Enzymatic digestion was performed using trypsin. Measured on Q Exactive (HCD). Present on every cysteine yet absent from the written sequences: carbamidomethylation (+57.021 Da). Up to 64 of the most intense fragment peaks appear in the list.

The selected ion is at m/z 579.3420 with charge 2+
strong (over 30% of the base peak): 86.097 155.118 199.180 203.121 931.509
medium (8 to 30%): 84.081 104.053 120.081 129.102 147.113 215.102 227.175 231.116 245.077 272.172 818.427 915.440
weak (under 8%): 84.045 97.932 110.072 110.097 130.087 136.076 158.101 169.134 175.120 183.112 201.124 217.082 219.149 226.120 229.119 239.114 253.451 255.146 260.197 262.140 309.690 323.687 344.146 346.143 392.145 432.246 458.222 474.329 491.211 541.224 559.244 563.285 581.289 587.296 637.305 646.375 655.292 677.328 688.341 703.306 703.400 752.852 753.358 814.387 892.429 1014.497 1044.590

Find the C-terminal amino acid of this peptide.
Lysine (K).

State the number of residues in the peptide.
Length: 10 residues.

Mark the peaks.
147.113 -> y(1), 260.197 -> y(2), 474.329 -> y(4), 703.400 -> y(6), 818.427 -> y(7), 931.509 -> y(8), 1044.590 -> y(9), 227.175 -> b(2), 129.102 -> y(1)-H2O, 130.087 -> y(1)-NH3, 199.180 -> a(2), 201.124 -> int(LD-CO), 217.082 -> int(DT), 229.119 -> int(LD), 84.081 -> Imm-K-NH3, 86.097 -> Imm-L/I

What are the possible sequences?
1) ILLDNDTLLK [0.99]